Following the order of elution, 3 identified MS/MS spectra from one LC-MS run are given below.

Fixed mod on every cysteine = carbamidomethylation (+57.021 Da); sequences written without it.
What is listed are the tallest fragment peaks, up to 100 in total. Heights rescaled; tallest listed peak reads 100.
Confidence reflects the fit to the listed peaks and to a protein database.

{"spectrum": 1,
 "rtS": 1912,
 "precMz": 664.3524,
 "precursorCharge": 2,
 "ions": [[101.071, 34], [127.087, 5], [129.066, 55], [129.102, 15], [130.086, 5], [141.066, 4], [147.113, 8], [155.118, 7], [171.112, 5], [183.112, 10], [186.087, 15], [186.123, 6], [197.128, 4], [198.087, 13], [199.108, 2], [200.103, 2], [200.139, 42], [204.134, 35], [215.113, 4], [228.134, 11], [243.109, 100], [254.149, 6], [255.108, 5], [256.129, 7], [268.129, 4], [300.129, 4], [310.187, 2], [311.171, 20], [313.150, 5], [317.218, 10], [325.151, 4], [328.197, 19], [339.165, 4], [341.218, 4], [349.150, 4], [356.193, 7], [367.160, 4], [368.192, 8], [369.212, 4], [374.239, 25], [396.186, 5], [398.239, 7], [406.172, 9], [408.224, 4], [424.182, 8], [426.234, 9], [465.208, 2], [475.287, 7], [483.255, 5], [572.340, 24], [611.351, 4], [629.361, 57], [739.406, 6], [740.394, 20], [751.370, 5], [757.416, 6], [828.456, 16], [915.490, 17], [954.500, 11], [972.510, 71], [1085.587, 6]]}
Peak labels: 147.113 (y1 +K), 204.134 (y2 +G), 317.218 (y3 +L), 374.239 (y4 +G), 475.287 (y5 +T), 572.340 (y6 +P), 629.361 (y7 +G), 757.416 (y8 +Q), 828.456 (y9 +A), 915.490 (y10 +S), 972.510 (y11 +G), 1085.587 (y12 +I), 129.066 (b2 +GA), 243.109 (b3 +N), 356.193 (b4 +I), 129.102 (y1-H2O), 130.086 (y1-NH3), 186.123 (y2-H2O), 611.351 (y7-H2O), 739.406 (y8-H2O), 740.394 (y8-NH3), 954.500 (y11-H2O), 339.165 (b4-NH3), 396.186 (b5-NH3), 101.071 (a2), 215.113 (a3), 328.197 (a4), 171.112 (int. IG), 186.087 (int. AN), 199.108 (int. PT), 200.103 (int. AQ), 200.139 (int. NI-CO), 228.134 (int. NI), 256.129 (int. GPT), 313.150 (int. GPTG), 369.212 (int. PTGL), 426.234 (int. PTGLG)
Ranked matches: {"GANIGSAQGPTGLGK": "99%"}
Calculated monoisotopic mass: 1326.6892 Da
Observed mass: 1326.690 Da
Peptide ends: one end was not made by the enzyme

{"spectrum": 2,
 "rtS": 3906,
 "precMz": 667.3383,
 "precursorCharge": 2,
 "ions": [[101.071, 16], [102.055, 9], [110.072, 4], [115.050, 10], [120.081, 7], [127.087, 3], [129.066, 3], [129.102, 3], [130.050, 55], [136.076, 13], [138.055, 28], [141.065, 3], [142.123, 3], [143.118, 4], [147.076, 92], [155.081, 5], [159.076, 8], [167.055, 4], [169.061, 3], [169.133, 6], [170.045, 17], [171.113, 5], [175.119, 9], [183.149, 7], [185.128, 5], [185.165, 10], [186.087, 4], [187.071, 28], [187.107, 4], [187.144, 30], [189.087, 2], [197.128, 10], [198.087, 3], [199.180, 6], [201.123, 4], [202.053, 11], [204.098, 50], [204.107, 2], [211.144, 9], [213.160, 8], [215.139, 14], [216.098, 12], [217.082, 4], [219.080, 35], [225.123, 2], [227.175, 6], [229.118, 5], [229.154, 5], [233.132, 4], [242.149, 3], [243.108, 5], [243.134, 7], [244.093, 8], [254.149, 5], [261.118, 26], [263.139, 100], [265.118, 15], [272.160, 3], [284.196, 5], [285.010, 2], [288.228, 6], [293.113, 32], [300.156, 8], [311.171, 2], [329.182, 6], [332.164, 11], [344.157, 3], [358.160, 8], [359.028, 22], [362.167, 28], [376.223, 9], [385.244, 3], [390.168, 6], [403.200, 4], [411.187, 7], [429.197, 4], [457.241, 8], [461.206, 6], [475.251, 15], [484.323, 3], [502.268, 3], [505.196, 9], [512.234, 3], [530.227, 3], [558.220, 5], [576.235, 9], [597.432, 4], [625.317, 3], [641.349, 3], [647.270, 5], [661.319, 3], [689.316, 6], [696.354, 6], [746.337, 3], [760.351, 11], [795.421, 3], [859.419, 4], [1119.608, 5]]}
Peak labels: 147.076 (y1 +Q), 204.098 (y2 +G), 261.118 (y3 +G), 362.167 (y4 +T), 475.251 (y5 +L), 219.080 (b2 +AM[Oxidation]), 332.164 (b3 +L), 461.206 (b4 +E), 576.235 (b5 +D), 689.316 (b6 +I), 760.351 (b7 +A), 859.419 (b8 +V), 129.066 (y1-H2O), 130.050 (y1-NH3), 186.087 (y2-H2O), 187.071 (y2-NH3), 243.108 (y3-H2O), 244.093 (y3-NH3), 344.157 (y4-H2O), 457.241 (y5-H2O), 155.081 (b2-CH4SO), 512.234 (b5-CH4SO), 558.220 (b5-H2O), 625.317 (b6-CH4SO), 696.354 (b7-CH4SO), 795.421 (b8-CH4SO), 661.319 (a6), 198.087 (int. TGG-H2O), 216.098 (int. TGG), 254.149 (int. LTG-H2O), 272.160 (int. LTG), 284.196 (int. IAV), 300.156 (int. DIA), 329.182 (int. LTGG), 358.160 (int. LED), 385.244 (int. AVLT), 390.168 (int. M[Oxidation]LE), 429.197 (int. EDIA), 505.196 (int. M[Oxidation]LED), 101.071 (imm(Q)), 102.055 (imm(E))
Ranked matches: {"AM[Oxidation]LEDIAVLTGGQ": "99%"}
Calculated monoisotopic mass: 1332.6595 Da
Observed mass: 1332.662 Da
Peptide ends: one end was not made by the enzyme

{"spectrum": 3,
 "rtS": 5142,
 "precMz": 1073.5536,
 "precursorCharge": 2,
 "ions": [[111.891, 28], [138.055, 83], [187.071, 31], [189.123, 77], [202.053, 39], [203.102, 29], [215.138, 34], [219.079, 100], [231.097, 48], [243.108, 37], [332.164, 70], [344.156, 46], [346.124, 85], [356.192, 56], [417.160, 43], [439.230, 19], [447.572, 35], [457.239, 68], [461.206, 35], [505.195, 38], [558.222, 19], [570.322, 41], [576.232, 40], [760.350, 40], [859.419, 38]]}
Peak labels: 189.123 (y2 +GL), 219.079 (b2 +AM[Oxidation]), 332.164 (b3 +L), 461.206 (b4 +E), 576.232 (b5 +D), 760.350 (b7 +IA), 859.419 (b8 +V), 558.222 (b5-H2O), 243.108 (int. GGQ), 344.156 (int. TGGQ), 346.124 (int. TED), 356.192 (int. GGQL), 417.160 (int. TEDA), 505.195 (int. M[Oxidation]LED)
Ranked matches: {"AM[Oxidation]LEDIAVLTGGQLITEDAGL": "90%"}
Calculated monoisotopic mass: 2145.0875 Da
Observed mass: 2145.093 Da
Peptide ends: one end was not made by the enzyme

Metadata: Sample source (organism): Synechococcus elongatus PCC 7942 = FACHB-805. The study examines how thylakoid membranes and photosynthetic complexes are formed in the cyanobacterium Synechococcus elongatus PCC 7942. Thylakoid biogenesis was modulated by light: cultures were grown 14 days under growth light or high light, then the high-light culture was moved to low light for 5 days. Thylakoid membrane proteomes were compared across these stages by label-free quantification. Experimental condition: strain: PCC 7942; material: isolated thylakoid membranes; genotype: wild type; medium: BG11; treatment: growth light (40 µmol photons m-2 s-1); time: 14 days. Protein digestion was performed with trypsin. The instrument used was Q Exactive.